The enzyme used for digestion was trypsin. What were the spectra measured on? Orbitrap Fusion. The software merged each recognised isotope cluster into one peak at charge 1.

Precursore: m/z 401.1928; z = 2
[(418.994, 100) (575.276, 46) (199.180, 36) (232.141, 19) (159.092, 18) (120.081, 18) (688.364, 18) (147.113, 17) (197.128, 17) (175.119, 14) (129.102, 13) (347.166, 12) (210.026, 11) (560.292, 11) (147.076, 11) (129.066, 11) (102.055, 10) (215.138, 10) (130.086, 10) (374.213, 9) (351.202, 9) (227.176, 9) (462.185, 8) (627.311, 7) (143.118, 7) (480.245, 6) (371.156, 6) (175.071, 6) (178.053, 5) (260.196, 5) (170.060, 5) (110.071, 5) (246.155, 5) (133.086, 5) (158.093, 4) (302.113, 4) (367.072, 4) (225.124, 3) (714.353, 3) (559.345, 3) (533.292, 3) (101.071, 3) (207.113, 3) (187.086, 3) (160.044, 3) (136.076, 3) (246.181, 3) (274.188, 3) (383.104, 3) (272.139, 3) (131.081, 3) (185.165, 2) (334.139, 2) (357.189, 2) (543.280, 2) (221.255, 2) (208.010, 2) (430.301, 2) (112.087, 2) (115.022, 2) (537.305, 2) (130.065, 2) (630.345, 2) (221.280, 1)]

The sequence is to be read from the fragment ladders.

The 2+ precursor at m/z 401.1928 corresponds to a neutral mass of 800.371 Da.

y series, read from the C-terminus, beginning at water plus a proton (19.018):
y1 147.113: +128.095 = K
y3 351.202: +204.089 = a gap that fits F + G (order open)
y4 480.245: +129.043 = E
y5 627.311: +147.066 = F
Subtracting the last y ion from MH+: 174.07 = maybe S + S

That gives [174.07 Da]FE[204.089 Da]K; these steps do not settle the rest.

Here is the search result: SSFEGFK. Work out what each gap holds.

SS weighs 174.064, for the gap of 174.07.
GF weighs 204.090, for the gap of 204.089.
Total: 800.370 Da calculated, 800.371 Da from the precursor.

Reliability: confident, 99%
Matched peaks:
E immonium 102.055
F immonium 120.081
y1-18 129.102
y1-17 130.086
a2 147.076
y1 147.113
b2 175.071
y3 351.202
y4 480.245
y5 627.311